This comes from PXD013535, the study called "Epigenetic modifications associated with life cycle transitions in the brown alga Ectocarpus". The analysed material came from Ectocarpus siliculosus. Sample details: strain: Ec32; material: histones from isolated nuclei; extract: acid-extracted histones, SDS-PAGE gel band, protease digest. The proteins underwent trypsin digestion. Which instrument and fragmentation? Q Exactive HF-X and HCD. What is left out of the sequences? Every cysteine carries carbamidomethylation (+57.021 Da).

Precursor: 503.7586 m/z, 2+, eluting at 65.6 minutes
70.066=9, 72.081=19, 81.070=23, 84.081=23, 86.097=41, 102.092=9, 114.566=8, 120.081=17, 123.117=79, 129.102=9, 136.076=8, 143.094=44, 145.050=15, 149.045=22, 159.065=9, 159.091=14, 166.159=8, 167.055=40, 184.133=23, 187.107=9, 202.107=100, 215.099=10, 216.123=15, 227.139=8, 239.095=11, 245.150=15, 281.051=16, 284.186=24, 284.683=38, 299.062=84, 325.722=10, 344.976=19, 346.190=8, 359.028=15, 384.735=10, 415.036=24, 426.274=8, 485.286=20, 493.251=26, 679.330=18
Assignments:
- 346.190: y_3+ +GNR
- 493.251: y_4+ +F
- 679.330: y_5+ +W
- 215.099: b_2+ +VD
- 187.107: a_2+
- 72.081: Imm-V
- 86.097: Imm-L/I
- 120.081: Imm-F
- 159.091: Imm-W
Matches:
* VDLWFGNR 0.99
Modifications: none; Monoisotopic mass: 1005.5032 Da; Precursor error: -0.6 ppm; Explained intensity: 18%; Bonds covered: 4 of 7; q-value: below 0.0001; Protein match: Large ribosomal subunit protein uL6 alpha-beta domain-containing protein (Esi_0010_0136, D8LC26); Taxon: Ectocarpus siliculosus; Neutral mass: 1005.503 Da; Order taken from the database: V1-D2, G6-R8